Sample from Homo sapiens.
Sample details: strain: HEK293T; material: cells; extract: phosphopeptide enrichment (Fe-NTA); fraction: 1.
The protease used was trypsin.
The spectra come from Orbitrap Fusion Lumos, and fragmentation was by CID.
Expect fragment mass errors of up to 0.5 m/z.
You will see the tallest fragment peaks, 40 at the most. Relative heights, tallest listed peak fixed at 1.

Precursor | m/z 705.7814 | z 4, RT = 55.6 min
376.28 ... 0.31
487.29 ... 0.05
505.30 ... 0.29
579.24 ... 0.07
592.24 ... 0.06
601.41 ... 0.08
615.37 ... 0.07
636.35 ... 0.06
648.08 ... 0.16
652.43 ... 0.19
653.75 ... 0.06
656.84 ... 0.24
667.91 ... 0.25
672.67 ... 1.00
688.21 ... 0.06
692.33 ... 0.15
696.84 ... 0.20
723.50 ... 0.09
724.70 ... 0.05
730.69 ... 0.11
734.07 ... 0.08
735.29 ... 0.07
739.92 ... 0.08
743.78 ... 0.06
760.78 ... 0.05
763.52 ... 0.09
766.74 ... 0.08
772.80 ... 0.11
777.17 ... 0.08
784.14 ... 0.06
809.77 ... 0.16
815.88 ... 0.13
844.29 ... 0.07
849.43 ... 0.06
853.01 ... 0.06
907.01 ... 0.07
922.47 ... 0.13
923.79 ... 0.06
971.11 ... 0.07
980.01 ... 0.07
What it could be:
  [TMT6plex]-ELEENDS[Phospho]ENS[Phospho]EFEDDGSEK[TMT6plex] (90%)
Mods: a TMT 6/10/11-plex tag on the N-terminus, phosphorylation on S7, phosphorylation on S10 and a TMT 6/10/11-plex tag on K19 | Elemental formula: C103[13C]8H170N24[15N]2O55P2 | Calculated monoisotopic mass: 2819.0989 Da | Share of listed intensity explained: 22% | Backbone bonds with an ion: 6 of 18 | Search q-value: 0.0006 | Protein match: 17S U2 SnRNP complex component HTATSF1 (HTATSF1, O43719) | Position in protein: 591-609 | Observed mass: 2819.096 Da | Order taken from the database: E1-E3, E4-N5, D6-F12, E13-G16
Fragment assignments: 376.28 = y1+, 505.30 = y2+, 922.47 = b13-H3PO4++ or y13-H2O++, 601.41 = b3+, 907.01 = b12++, 844.29 = b5+, 592.24 = y3+, 636.35 = b9-H3PO4++, 487.29 = y2-H2O+